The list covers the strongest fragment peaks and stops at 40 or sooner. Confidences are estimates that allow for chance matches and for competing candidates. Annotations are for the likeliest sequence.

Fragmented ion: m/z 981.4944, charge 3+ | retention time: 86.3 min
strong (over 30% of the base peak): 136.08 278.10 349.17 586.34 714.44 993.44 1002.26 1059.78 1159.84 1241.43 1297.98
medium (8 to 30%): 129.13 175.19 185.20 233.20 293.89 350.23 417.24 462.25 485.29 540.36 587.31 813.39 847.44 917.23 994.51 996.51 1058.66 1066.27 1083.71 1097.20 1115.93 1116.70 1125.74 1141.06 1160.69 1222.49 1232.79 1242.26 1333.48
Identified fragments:
mz,ion
540.36,y(4)
993.44,y(8)
1222.49,y(10)
917.23,y(16)++
1002.26,y(18)++
1059.78,y(19)++
1115.93,y(20)++
1159.84,y(21)++
1241.43,y(22)++
1297.98,y(23)++
1333.48,y(24)++
278.10,b(2)
349.17,b(3)
462.25,b(4)
129.13,y(1)-H2O
136.08,imm. Y
350.23,b(3) 13C
994.51,y(8) 13C
Possible identities:
1. YNALYSLDGLAVVNVKDNPPMKDMFK, 0.90
Mods: none
Molecular formula: C133H208N32O39S2
Intensity explained: 58%
Bonds covered: 11 of 25
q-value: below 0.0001
Source protein: Exocyst complex component 8 (EXOC8, Q8IYI6)
Measured neutral mass: 2941.461 Da
Residues the ladder does not order: Y1-N2, G9-L10, A11-K16, D17-N18, P19-K22, D23-K26

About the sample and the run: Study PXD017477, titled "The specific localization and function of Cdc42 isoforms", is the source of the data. Derived from Homo sapiens. Sample details: strain: HEK; material: cell lysate; extract: GFP-Trap immunoprecipitation, on-bead trypsin/LysC digest; time: 2 days after transfection. The proteins had been digested by trypsin. Fragmentation: HCD; instrument: Orbitrap Fusion. Low-resolution MS/MS; allow 0.5 m/z on fragment masses.